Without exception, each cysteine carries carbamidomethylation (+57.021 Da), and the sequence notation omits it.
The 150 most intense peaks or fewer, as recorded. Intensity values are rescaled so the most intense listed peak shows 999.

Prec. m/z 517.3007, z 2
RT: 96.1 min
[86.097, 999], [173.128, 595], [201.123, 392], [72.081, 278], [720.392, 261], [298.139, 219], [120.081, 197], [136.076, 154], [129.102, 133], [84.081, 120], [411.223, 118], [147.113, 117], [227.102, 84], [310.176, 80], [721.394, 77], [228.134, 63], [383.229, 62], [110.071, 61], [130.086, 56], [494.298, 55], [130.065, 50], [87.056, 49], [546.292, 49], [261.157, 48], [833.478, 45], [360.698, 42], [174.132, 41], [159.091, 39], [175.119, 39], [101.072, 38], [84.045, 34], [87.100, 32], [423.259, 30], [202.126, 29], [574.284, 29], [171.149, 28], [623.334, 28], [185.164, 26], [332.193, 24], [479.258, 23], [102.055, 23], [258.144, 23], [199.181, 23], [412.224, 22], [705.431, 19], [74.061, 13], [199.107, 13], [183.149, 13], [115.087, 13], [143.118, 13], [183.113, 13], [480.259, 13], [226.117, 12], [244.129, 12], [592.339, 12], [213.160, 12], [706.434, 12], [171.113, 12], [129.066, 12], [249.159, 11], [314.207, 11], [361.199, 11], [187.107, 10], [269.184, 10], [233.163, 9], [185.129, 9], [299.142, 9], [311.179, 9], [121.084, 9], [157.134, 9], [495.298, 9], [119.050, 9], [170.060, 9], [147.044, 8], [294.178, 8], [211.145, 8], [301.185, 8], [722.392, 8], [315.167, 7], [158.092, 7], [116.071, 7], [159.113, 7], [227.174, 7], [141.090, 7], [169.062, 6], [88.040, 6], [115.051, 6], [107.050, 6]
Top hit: SLIPEALYK
P(correct): 99%
PTMs: none | Calculated monoisotopic mass: 1032.5855 Da | Precursor error: +1.3 ppm | Share of listed intensity explained: 74% | Backbone bonds with an ion: 7 of 8 | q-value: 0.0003 | Taxon: Glycine max
Ions assigned: 86.097 is imm L/I, 173.128 is a2, 201.123 is b2, 720.392 is y6, 298.139 is PEA internal, 136.076 is imm Y, 129.102 is y1-H2O, 84.081 is imm K-NH3, 411.223 is IPEA internal, 147.113 is y1, 227.102 is PE internal, 310.176 is y2, 721.394 is y6+i, 130.086 is y1-NH3, 494.298 is y4, 833.478 is y7, 360.698 is y6²⁺, 174.132 is a2+i, 84.045 is imm E-H2O, 87.100 is imm L/I+i, 423.259 is y3, 202.126 is b2+i, 574.284 is PEALY internal, 623.334 is y5, 102.055 is imm E, 199.181 is LI-CO internal, 412.224 is IPEA internal+i, 199.107 is PE-CO internal, 183.149 is IP-CO internal, 183.113 is b2-H2O, 314.207 is b3, 361.199 is y6²⁺+i, 185.129 is AL internal, 299.142 is PEA internal+i, 311.179 is y2+i, 157.134 is AL-CO internal, 495.298 is y4+i, 211.145 is IP internal, 722.392 is y6+2i, 227.174 is LI internal

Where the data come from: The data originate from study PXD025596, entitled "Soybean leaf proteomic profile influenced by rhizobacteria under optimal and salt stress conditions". The material is from Glycine max. Protease: trypsin. The instrument was Q Exactive HF.